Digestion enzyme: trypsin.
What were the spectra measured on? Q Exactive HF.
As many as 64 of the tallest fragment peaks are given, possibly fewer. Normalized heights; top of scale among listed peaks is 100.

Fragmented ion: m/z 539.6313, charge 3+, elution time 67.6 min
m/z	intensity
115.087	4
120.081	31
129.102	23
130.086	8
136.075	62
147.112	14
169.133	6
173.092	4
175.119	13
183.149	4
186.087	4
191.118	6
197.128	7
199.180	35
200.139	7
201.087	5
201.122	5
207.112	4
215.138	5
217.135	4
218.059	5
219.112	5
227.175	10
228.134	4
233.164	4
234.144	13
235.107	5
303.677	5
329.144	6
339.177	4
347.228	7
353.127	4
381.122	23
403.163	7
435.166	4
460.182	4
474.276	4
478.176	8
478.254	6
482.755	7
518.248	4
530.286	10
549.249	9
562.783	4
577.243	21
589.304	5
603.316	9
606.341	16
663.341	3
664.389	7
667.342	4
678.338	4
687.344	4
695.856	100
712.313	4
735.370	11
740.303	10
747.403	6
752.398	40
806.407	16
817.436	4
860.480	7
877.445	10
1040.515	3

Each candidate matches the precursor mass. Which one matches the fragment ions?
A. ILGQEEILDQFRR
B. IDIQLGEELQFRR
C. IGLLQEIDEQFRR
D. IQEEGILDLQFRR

ILGQEEILDQFRR, choice A. Matched b and y ions by option: 9 for A, 4 for B, 5 for C and 5 for D.

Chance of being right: 0.99
Peak assignments: 175.119 y1, 606.341 y4, 303.677 y4++, 474.276 y7++, 603.316 y9++, 667.342 y10++, 695.856 y11++, 752.398 y12++, 227.175 b2, 817.436 y6-NH3, 530.286 y8-NH3++, 687.344 y11-NH3++, 199.180 a2, 186.087 int GQ, 120.081 immonium F
Likely interfering peptide: C[Carbamidomethyl]GYPVYAAEQMISK [z=3] - 147.112 y1, 218.059 b2, 234.144 y2, 347.228 y3, 381.122 b3, 478.176 b4, 577.243 b5, 735.370 y6, 740.303 b6, 806.407 y7, 877.445 y8